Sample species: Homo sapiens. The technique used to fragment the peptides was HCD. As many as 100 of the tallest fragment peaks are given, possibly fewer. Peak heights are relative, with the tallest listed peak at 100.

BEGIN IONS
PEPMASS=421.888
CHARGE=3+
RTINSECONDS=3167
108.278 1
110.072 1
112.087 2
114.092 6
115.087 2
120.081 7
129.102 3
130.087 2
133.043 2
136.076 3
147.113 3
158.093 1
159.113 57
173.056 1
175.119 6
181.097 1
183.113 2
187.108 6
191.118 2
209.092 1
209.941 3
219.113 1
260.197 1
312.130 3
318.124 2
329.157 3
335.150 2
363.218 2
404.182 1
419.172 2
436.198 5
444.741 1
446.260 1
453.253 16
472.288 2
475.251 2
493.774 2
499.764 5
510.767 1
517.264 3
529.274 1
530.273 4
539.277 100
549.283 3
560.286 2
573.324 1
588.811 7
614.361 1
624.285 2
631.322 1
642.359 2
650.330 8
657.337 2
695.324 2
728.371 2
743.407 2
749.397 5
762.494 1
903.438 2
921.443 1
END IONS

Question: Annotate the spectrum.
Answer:
175.119: y1
335.150: y2
436.198: y3
549.283: y4
650.330: y5
749.397: y6
453.253: y7++
510.767: y8++
539.277: y9++
588.811: y10++
187.108: b2
158.093: y1-NH3
318.124: y2-NH3
419.172: y3-NH3
444.741: y7-NH3++
530.273: y9-H2O++
159.113: a2
173.056: int(GD)
329.157: int(GDR)
112.087: imm R-NH3
133.043: imm C(cam)

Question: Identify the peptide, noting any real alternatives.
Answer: SVGDRVTITC[Carbamidomethyl]R, 0.99